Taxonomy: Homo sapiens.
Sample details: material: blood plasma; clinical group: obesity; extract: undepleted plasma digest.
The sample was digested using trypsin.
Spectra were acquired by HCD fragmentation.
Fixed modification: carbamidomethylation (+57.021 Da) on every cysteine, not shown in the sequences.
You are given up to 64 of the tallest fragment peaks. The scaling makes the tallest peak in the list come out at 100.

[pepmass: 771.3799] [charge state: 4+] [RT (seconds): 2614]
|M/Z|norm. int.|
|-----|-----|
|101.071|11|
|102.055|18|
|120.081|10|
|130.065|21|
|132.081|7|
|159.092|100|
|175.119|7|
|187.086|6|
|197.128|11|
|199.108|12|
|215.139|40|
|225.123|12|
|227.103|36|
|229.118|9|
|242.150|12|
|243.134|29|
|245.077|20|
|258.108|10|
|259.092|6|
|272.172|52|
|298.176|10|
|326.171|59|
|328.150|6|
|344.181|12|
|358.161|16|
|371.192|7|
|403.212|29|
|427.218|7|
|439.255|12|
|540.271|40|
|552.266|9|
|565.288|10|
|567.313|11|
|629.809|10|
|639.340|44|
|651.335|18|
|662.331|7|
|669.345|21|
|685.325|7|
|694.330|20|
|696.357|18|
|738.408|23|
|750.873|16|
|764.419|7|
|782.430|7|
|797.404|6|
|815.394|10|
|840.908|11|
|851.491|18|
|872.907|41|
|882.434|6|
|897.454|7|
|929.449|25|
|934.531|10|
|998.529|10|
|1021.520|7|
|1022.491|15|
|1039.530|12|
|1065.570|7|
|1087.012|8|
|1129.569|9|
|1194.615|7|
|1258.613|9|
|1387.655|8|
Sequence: ELTPEVLQEWLDELEEMM[Oxidation]LVVHMPR 95%
Precursor error: +1.4 ppm
Cleavages seen: 21 of 24
Protein: Antithrombin-III (SERPINC1, P01008)
Position in protein: 330-354
Taxon: Homo sapiens
Observed mass: 3081.490 Da
Peak annotations: immonium Q at 101.071, a1+ at 102.055, immonium W at 159.092, y1+ at 175.119, TP internal at 199.108, a2+ at 215.139, b2-H2O+ at 225.123, PE internal at 227.103, EV internal at 229.118, LQ internal at 242.150, b2+ at 243.134, DE internal at 245.077, QE internal at 258.108, EE internal at 259.092, y2+ at 272.172, b3-H2O+ at 326.171, TPE internal at 328.150, b3+ at 344.181, LDE internal at 358.161, LQE internal at 371.192, y3+ at 403.212, TPEV internal at 427.218, PEVL internal at 439.255, y4+ at 540.271, b5-H2O+ at 552.266, y9++ at 565.288, PEVLQ internal at 567.313, y10++ at 629.809, y5+ at 639.340, b6-H2O+ at 651.335, y11-CH4SO++ at 662.331, b6+ at 669.345, y11-H2O++ at 685.325, y11++ at 694.330, PEVLQE internal at 696.357, y6+ at 738.408, y12++ at 750.873, b7-H2O+ at 764.419, b7+ at 782.430, y13++ at 815.394, y14-CH4SO++ at 840.908, y7+ at 851.491, y14++ at 872.907, y15-CH4SO++ at 897.454, y15++ at 929.449, y8-CH4SO+ at 934.531, y8+ at 998.529, b9-H2O+ at 1021.520, y16++ at 1022.491, b9+ at 1039.530, y9-CH4SO+ at 1065.570, y17++ at 1087.012, y9+ at 1129.569, y10-CH4SO+ at 1194.615, y10+ at 1258.613, y11+ at 1387.655